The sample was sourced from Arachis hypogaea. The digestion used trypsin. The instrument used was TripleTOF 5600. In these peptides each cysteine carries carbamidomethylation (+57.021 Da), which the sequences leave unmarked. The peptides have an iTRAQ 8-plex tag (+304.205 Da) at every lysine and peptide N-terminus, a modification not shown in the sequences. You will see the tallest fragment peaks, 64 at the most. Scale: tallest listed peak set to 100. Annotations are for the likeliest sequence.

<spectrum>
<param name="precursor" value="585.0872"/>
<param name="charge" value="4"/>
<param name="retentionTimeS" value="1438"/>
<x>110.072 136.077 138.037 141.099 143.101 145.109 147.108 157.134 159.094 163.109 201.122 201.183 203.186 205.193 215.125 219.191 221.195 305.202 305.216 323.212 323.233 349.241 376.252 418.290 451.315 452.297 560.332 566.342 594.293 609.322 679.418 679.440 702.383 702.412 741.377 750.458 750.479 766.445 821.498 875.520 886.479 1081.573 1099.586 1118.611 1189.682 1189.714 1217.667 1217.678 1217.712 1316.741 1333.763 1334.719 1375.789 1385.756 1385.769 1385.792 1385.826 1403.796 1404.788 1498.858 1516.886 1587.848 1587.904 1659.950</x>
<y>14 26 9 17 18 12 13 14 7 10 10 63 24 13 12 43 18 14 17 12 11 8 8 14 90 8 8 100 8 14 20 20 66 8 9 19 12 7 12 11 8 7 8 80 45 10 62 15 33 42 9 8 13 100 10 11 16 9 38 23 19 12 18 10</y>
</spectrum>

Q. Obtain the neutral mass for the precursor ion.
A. Using (m/z − 1.00728) × 4, the mass is 2336.320 Da.

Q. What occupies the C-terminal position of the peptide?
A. Residue: lysine (K).

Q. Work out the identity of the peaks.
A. 451.315 (y1 +K); 566.342 (y2 +D); 679.418 (y3 +L); 750.458 (y4 +A); 821.498 (y5 +A); 875.520 (b5); 1118.611 (b8 +EGG); 1217.678 (b9 +V); 1316.741 (b10 +V); 1403.796 (b11 +S); 702.383 (b11 2+); 1516.886 (b12 +L); 1587.904 (b13 +A); 1385.769 (b11-H2O); 1498.858 (b12-H2O); 1189.682 (a9)

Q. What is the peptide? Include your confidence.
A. TVVRDEGGVVSLAALDK (prob. 99%)

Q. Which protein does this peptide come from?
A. Allene oxide synthase (Ahy_A03g016596, A0A445E3T0), residues 319 to 335; number of other genes with the same peptide: 1.

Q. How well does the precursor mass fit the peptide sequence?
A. Against the calculated m/z of 585.0954, the error is -14.0 ppm.

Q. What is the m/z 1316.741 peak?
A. Ion: b10. m/z: 1316.741. Corresponds to the first 10 residues (TVVRDEGGVV), charge 1+.

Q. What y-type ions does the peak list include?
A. y1, y2, y3, y4 and y5.